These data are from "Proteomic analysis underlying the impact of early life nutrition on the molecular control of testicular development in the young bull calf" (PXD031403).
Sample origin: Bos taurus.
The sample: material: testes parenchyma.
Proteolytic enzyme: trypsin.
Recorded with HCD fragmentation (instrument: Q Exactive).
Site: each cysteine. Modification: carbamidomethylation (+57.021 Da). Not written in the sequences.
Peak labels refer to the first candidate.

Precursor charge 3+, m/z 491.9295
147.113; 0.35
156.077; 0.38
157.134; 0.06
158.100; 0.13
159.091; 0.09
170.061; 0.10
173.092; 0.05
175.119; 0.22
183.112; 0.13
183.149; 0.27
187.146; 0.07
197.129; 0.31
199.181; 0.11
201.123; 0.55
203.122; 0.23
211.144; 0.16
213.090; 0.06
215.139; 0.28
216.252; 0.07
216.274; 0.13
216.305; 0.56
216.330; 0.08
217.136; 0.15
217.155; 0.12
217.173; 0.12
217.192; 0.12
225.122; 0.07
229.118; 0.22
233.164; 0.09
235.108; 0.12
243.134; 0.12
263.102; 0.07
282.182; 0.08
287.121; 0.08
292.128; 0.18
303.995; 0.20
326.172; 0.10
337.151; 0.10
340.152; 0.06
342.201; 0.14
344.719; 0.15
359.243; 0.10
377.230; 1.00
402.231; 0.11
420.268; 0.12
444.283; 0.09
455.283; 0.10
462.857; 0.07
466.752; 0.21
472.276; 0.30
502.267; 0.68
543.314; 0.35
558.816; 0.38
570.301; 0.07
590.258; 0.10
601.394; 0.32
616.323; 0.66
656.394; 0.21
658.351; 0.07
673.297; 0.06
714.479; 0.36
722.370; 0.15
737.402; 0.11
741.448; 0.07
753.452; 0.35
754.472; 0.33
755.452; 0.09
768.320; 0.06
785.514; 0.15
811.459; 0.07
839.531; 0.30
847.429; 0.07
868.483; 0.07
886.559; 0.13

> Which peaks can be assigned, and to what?
175.119 [y1] | 344.719 [y5^2] | 402.231 [y6^2] | 466.752 [y7^2] | 502.267 [y8^2] | 558.816 [y9^2] | 616.323 [y10^2] | 243.134 [b2] | 225.122 [b2-H2O] | 340.152 [b3-H2O] | 215.139 [a2] | 342.201 [internal LDL]

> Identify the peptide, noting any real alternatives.
ELDLAEDRIMIR
Conf.: 99%
Not ruled out: n/a
Likely also present: IDPLAPLDK (2+, m/z 491.28): 147.113 [y1] | 229.118 [b2] | 326.172 [b3] | 472.276 [y4] | 543.314 [y5] | 656.394 [y6] | 753.452 [y7]